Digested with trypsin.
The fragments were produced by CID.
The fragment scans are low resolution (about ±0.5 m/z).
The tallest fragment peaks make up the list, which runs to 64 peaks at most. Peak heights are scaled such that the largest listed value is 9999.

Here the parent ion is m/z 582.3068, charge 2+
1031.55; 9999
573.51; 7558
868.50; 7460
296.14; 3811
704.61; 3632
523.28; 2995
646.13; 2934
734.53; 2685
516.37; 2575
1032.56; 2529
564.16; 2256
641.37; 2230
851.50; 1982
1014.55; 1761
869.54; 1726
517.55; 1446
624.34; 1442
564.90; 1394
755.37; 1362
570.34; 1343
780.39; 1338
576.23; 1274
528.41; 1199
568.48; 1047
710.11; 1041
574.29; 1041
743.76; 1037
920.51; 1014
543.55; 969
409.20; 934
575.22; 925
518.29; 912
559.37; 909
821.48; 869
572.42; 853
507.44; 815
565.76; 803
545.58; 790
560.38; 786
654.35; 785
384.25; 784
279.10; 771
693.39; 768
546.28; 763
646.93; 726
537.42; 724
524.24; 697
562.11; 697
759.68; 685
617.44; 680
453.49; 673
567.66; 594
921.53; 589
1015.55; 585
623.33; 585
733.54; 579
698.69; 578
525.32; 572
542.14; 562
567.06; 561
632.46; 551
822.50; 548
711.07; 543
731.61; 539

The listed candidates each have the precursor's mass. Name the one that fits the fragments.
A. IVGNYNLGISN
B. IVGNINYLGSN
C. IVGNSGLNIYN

Best fit: C
Compare the matched b and y ions: 4 for A, 3 for B and 11 for C.

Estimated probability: 99%
Identified fragments: 296.14 -> y(2), 409.20 -> y(3), 523.28 -> y(4), 693.39 -> y(6), 780.39 -> y(7), 384.25 -> b(4), 528.41 -> b(6), 641.37 -> b(7), 755.37 -> b(8), 868.50 -> b(9), 1031.55 -> b(10), 279.10 -> y(2)-NH3, 623.33 -> b(7)-H2O, 624.34 -> b(7)-NH3, 851.50 -> b(9)-NH3, 1014.55 -> b(10)-NH3, 573.51 -> parent-H2O++, 524.24 -> y(4) M+1, 869.54 -> b(9) M+1, 1015.55 -> b(10)-NH3 M+1